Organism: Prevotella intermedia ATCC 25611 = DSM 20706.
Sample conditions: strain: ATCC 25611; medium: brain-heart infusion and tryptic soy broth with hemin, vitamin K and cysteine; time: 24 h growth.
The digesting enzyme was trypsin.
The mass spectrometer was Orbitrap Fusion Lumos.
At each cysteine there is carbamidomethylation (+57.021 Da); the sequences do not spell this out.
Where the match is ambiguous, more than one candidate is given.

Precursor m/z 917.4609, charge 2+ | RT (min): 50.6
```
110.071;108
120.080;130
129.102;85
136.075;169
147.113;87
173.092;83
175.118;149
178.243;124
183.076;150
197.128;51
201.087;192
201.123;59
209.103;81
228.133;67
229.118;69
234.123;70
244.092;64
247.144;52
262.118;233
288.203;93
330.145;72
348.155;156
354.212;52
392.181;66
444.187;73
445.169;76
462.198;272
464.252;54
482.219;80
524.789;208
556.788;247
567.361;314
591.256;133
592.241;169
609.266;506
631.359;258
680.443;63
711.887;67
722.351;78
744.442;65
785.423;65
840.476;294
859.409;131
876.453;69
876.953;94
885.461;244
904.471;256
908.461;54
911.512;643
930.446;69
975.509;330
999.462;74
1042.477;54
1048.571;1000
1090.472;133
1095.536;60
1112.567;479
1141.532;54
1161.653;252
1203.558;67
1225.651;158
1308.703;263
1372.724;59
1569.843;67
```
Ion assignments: y1 +R (175.118), y2 +L (288.203), y5 +PVM(ox) (631.359), y6 +I (744.442), y7 +C (904.471), y8 +A (975.509), y9 +H (1112.567), y9 2+ (556.788), y10 +I (1225.651), y11 +F (1372.724), b2 +(ac)-SA (201.087), b3 +F (348.155), b4 +N (462.198), b5 +F (609.266), b6 +I (722.351), b7 +H (859.409), b8 +A (930.446), b9 +C (1090.472), b10 +I (1203.558), y5-CH4SO (567.361), y6-CH4SO (680.443), y7-CH4SO (840.476), y8-CH4SO (911.512), y9-CH4SO (1048.571), y9-NH3 (1095.536), y9-CH4SO 2+ (524.789), y10-CH4SO (1161.653), y13-CH4SO (1569.843), b2-H2O (183.076), b3-H2O (330.145), b4-H2O (444.187), b4-NH3 (445.169), b5-H2O (591.256), b5-NH3 (592.241), a2 (173.092), prec-CH4SO 2+ (885.461), prec-H2O 2+ (908.461), internal PV (197.128), internal HA (209.103), internal FN-CO (234.123), internal FN (262.118), internal IHAC (482.219), imm H (110.071), imm F (120.080)
Proposed sequence: (ac)-SAFNFIHACIPVM(ox)LR
ID confidence: moderate
Precursor neutral mass: 1832.907 Da